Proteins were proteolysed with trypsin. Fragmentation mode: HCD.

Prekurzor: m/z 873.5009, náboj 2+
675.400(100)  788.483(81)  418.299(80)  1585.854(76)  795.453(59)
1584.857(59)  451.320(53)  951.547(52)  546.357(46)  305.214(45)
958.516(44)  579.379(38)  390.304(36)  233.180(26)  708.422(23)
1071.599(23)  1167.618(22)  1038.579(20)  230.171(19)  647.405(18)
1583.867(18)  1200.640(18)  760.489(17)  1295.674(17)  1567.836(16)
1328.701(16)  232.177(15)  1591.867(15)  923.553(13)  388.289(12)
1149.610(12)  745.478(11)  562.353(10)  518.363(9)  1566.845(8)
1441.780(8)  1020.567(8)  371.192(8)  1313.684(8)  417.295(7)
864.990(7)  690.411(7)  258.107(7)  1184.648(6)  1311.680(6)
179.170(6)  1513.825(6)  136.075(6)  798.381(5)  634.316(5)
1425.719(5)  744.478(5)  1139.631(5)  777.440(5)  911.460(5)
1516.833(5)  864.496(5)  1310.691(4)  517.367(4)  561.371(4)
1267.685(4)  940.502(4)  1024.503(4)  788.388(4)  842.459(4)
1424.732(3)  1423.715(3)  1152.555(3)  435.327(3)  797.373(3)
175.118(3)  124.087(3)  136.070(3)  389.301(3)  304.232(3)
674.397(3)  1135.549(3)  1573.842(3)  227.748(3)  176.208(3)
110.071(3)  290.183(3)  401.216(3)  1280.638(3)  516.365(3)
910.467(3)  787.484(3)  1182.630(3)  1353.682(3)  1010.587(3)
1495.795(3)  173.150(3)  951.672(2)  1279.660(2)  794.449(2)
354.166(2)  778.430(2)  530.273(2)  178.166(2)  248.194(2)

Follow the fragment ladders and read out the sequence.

The precursor has m/z 873.5009 and charge 2+, which gives a neutral mass of 1744.987 Da.

y ions, from the C-terminus, starting at water plus a proton (19.018):
y1 451.320: +432.302 = K(+304.21)
y2 579.379: +128.059 = Q
y3 708.422: +129.043 = E
y4 795.453: +87.031 = S
y5 958.516: +163.063 = Y
y6 1071.599: +113.083 = L/I
y7 1200.640: +129.041 = E
y8 1328.701: +128.061 = Q
Whole peptide (MH+) minus the last y ion: 417.29 = L/I with the terminal +304.21

b ions, from the N-terminus, starting at a proton (1.007):
b1 418.299: +417.292 = L/I with the terminal +304.21
b2 546.357: +128.058 = Q
b3 675.400: +129.043 = E
b4 788.483: +113.083 = L/I
b5 951.547: +163.064 = Y
b6 1038.579: +87.032 = S
b7 1167.618: +129.039 = E
b8 1295.674: +128.056 = Q
Going from the last b ion to the whole peptide (MH+ minus water): 432.31 = K(+304.21)

Answer: the peptide is [TMTpro]-LQELYSEQK[TMTpro], with calculated mass 1744.986 Da. Note that the steps do not separate L from I.

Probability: 99%
Ions assigned:
imm Y 136.075
internal QE 258.107
intact tag 305.214
internal QEL 371.192
a1 390.304
b1 418.299
y1 451.320
a2 518.363
b2 546.357
y2-H2O 561.371
y2-NH3 562.353
y2 579.379
a3 647.405
b3 675.400
y3-H2O 690.411
y3 708.422
a4 760.489
y4-H2O 777.440
y4-NH3 778.430
b4 788.483
y4 795.453
p-H2O^2 864.496
p-NH3^2 864.990
a5 923.553
y5-H2O 940.502
b5 951.547
y5 958.516
a6 1010.587
b6-H2O 1020.567
b6 1038.579
y6 1071.599
a7 1139.631
b7-H2O 1149.610
b7 1167.618
y7-H2O 1182.630
y7 1200.640
a8 1267.685
b8 1295.674
y8-H2O 1310.691
y8-NH3 1311.680
y8 1328.701